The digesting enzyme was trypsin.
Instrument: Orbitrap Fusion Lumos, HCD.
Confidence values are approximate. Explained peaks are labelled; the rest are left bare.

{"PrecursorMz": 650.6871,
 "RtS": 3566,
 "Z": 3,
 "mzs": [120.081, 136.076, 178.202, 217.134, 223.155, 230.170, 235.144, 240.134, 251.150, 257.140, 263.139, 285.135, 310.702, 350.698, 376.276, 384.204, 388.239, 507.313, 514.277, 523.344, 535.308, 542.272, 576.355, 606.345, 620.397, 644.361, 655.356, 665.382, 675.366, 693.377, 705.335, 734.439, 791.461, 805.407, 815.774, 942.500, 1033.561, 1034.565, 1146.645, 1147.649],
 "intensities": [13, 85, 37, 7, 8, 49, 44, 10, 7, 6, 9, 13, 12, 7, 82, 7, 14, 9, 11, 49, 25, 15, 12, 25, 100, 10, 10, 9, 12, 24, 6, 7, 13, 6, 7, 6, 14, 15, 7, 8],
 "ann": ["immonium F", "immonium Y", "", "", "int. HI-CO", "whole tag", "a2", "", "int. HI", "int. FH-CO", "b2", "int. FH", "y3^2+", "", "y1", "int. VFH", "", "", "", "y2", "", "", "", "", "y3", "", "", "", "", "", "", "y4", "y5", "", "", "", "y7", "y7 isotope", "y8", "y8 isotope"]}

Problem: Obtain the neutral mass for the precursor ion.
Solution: The calculation (m/z − 1.00728) × 3 returns 1949.039 Da.

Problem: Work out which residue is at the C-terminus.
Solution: Lysine, i.e. K.

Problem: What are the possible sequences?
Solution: VYGTVFHINQGNPFK[+229.1629]
Match confidence: very strong, 99%
Other contenders: nothing close

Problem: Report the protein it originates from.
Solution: Glycine N-acyltransferase-like protein Keg1 (Keg1, Q9DCY0), residues 27 to 41.

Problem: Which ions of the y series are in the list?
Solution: y1, y2, y3, y4, y5, y7 and y8.

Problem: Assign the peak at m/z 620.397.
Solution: Ion y3 is the peak at m/z 620.397: the last 3 residues (PFK), charge 1+.